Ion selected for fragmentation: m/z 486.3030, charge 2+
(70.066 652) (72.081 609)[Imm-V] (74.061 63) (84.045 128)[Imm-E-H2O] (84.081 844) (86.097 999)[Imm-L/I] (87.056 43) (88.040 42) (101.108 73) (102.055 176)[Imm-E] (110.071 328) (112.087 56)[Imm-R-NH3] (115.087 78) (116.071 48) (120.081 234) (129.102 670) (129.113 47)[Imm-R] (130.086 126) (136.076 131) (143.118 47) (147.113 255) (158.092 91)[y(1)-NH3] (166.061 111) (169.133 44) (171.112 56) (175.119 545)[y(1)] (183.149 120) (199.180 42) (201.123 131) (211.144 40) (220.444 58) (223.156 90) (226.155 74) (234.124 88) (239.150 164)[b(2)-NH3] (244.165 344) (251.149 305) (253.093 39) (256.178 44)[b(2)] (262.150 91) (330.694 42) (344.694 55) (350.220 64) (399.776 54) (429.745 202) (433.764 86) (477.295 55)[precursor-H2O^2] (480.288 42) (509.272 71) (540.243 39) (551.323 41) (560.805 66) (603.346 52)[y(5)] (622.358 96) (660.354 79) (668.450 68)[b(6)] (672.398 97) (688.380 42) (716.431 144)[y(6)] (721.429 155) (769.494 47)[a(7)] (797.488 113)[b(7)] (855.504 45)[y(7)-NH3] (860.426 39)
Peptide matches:
1. VRLSVLER (0.95)
Chemical formula: C42H78N14O12
Explained intensity: 34%
Backbone bonds with an ion: 4 of 7
From protein: Monofunctional C1-tetrahydrofolate synthase, mitochondrial (MTHFD1L, Q6UB35)
Location: 398-405
Taxon: Homo sapiens
Residues the ladder does not order: V1-R2, S4-L6

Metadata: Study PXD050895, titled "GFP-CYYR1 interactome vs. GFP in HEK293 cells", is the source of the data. Source species: Homo sapiens. Protease used: trypsin. How were the spectra acquired? On Q Exactive HF-X, using HCD.